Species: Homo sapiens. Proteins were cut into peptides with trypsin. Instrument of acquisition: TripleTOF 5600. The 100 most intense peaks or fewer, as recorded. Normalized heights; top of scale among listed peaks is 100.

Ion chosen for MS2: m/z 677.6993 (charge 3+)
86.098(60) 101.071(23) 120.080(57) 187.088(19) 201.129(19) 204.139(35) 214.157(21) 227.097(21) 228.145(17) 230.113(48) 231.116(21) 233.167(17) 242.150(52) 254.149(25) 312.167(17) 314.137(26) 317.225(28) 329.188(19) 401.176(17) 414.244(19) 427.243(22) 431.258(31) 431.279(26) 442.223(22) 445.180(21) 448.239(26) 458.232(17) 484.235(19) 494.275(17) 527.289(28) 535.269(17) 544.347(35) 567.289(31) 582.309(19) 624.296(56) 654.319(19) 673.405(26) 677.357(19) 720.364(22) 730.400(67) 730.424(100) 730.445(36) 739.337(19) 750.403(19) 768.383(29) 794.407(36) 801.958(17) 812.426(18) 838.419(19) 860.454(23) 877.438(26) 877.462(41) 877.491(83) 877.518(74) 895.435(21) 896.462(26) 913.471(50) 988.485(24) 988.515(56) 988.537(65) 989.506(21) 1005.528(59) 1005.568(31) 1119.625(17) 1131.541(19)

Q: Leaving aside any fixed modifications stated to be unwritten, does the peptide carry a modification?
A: No modifications to list.

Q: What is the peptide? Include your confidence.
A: QLSPESLGTLQFGELNLGK, high

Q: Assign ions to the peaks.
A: y2 (204.139); y3 (317.225); y4 (431.258); y5 (544.347); y7 (730.400); y8 (877.491); y9 (1005.528); b2 (242.150); b3 (329.188); b8 (812.426); b9 (913.471); y4-17 (414.244); y8-17 (860.454); y9-17 (988.515); y9-18^2 (494.275); b6-18 (624.296); b8-18 (794.407); b9-18 (895.435); a1 (101.071); a2 (214.157); internal SPE (314.137); immonium L/I (86.098); immonium F (120.080)